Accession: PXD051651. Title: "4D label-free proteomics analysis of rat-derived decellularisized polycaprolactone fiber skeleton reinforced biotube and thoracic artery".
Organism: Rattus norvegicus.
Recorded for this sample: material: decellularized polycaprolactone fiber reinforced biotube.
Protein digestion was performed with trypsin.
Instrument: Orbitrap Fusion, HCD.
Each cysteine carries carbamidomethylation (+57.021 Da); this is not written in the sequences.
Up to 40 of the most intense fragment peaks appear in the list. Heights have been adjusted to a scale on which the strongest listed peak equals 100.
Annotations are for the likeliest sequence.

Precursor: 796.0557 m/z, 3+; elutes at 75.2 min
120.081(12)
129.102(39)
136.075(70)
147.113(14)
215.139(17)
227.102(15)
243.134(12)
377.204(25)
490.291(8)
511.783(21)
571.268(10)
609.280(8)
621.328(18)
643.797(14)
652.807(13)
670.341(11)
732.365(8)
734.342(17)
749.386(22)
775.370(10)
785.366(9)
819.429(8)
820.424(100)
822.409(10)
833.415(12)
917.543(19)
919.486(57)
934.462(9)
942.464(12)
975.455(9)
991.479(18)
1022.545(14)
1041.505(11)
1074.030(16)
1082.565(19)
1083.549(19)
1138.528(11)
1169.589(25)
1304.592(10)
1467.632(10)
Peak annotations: 147.113 (y1 +K), 377.204 (y3 +TE), 490.291 (y4 +I), 621.328 (y5 +M), 749.386 (y6 +Q), 820.424 (y7 +A), 919.486 (y8 +V), 1082.565 (y9 +Y), 1169.589 (y10 +S), 670.341 (b6), 833.415 (b7 +Y), 934.462 (b8 +T), 991.479 (b9 +G), 609.280 (b11++ +PE), 1304.592 (b12 +S), 652.807 (b12++), 734.342 (b13++ +Y), 129.102 (y1-H2O), 732.365 (y6-NH3), 643.797 (b12-H2O++), 775.370 (b14-NH3++), 215.139 (int IT), 227.102 (int PE), 136.075 (imm. Y)
First choice: VKDPTEYTGPESYVAQMITEK
Match confidence: firm
Competing matches: none close
Chemical formula: C105H164N24O37S
Mass error: +1.8 ppm
Matched intensity: 73%
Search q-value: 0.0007
Protein: Inositol 1,4,5-trisphosphate-gated calcium channel ITPR2 (Itpr2, P29995)
Protein positions: 2601-2621
Precursor neutral mass: 2385.145 Da
Order taken from the database: V1-E6, P10-E11, T19-E20